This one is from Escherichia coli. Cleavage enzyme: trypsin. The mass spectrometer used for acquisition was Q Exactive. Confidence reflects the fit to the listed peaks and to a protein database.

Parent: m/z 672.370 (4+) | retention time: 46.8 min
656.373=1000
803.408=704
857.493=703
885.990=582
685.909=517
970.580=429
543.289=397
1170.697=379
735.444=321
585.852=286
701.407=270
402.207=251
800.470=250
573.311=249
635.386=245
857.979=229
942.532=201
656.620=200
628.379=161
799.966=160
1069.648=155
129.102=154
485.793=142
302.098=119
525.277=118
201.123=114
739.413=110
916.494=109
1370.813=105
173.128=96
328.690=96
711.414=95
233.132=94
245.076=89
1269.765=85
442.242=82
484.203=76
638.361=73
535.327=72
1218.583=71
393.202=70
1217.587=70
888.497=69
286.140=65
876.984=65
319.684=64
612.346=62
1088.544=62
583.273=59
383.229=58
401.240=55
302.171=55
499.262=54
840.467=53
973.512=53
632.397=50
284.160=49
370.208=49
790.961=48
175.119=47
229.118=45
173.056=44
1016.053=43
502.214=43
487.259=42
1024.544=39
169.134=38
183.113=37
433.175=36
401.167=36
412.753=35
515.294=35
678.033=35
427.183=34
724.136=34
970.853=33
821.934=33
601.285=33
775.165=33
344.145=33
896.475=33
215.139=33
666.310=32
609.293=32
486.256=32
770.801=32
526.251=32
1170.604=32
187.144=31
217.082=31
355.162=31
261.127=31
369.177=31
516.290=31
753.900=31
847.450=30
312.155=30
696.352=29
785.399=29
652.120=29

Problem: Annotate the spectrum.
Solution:
y1	175.119
y4	516.290
y5	573.311
y6	701.407
y7	800.470
y8	857.493
y9	970.580
y9++	485.793
y10	1069.648
y10++	535.327
y11	1170.697
y11++	585.852
y12	1269.765
y12++	635.386
y13	1370.813
y13++	685.909
y14++	735.444
y15++	799.966
y17++	885.990
y18++	942.532
y19++	1016.053
b4	442.242
b5	543.289
b6	656.373
b6++	328.690
b7	803.408
b7++	402.207
b8	916.494
b9	973.512
b9++	487.259
b10	1088.544
b11	1217.587
b11++	609.293
y4-NH3	499.262
y8-NH3	840.467
y15-H2O++	790.961
y17-H2O++	876.984
b5-H2O	525.277
b6-H2O	638.361
b6-H2O++	319.684
b7-CH4SO	739.413
b7-H2O	785.399
b7-H2O++	393.202
b10-CH4SO	1024.544
a5	515.294
a6	628.379
a8	888.497
internal-GD	173.056
internal-VT-CO	173.128
internal-VT-H2O	183.113
internal-TL-CO	187.144
internal-VT	201.123
internal-TL	215.139
internal-DE-CO	217.082
internal-EV	229.118
internal-LM(+15.99)-CO	233.132
internal-DE	245.076
internal-LM(+15.99)	261.127
internal-TVT-H2O	284.160
internal-VGE	286.140
internal-GDE	302.098
internal-TVT	302.171
internal-DEV	344.145
internal-GDEV	401.167
internal-VTVT	401.240
internal-M(+15.99)IGD	433.175
b11 M+1	1218.583

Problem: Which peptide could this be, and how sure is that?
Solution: RVGETLM(+15.99)IGDEVTVTVLGVKGNQVR
Confidence in the match: high

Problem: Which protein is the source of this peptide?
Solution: Translational regulator CsrA (csrA, P69915), residues 7 to 31.

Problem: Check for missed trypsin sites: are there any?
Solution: Yes: after R1 and K20 (2 in all).

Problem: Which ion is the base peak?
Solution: m/z 656.373 is labelled b6, which refers to the first 6 residues (RVGETL), charge 1+.

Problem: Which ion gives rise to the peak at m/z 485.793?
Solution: For m/z 485.793, the assignment is y9++: the last 9 residues (LGVKGNQVR), charge 2+.